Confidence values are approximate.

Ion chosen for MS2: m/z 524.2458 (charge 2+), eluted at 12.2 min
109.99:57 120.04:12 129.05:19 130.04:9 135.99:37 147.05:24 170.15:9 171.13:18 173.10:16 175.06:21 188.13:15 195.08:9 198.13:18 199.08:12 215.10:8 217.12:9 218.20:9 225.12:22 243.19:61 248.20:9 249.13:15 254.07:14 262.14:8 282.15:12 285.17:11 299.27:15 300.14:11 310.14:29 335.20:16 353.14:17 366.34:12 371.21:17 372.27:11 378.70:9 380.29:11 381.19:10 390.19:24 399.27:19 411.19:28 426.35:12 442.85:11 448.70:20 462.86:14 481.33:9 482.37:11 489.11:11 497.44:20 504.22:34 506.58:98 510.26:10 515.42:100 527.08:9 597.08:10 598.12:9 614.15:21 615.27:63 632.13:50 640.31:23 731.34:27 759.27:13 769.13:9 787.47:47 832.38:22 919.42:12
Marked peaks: y2+ +HS at 243.19, y3+ +F at 390.19, y4+ +N at 504.22, y5+ +Q at 632.13, y6+ +V at 731.34, y6++ at 366.34, y7+ +T at 832.38, y8+ +S at 919.42, y2-H2O+ at 225.12, y5-NH3+ at 615.27, b2-H2O+ at 198.13, b6-H2O+ at 640.31, a2+ at 188.13, precursor-H2O++ at 515.42, H immonium at 109.99, F immonium at 120.04
Ranking:
#1 QSTVQNFHS | 99%
Mods: none
Elemental formula: C44H66N14O16
Calculated monoisotopic mass: 1046.4781 Da
Precursor error: -1.0 ppm
Bonds covered: 7 of 8
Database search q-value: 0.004
Protein: UPF0606 protein KIAA1549 (KIAA1549, Q9HCM3)
Organism: Homo sapiens

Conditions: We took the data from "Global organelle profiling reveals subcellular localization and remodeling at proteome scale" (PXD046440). The study's record names Homo sapiens and Human coronavirus OC43. Recorded for this sample: strain: HEK293; material: cells. The peptides result from digestion with trypsin. The mass spectrometer used was Orbitrap Fusion Lumos, with HCD as the fragmentation method. Fragment tolerance: 0.5 m/z.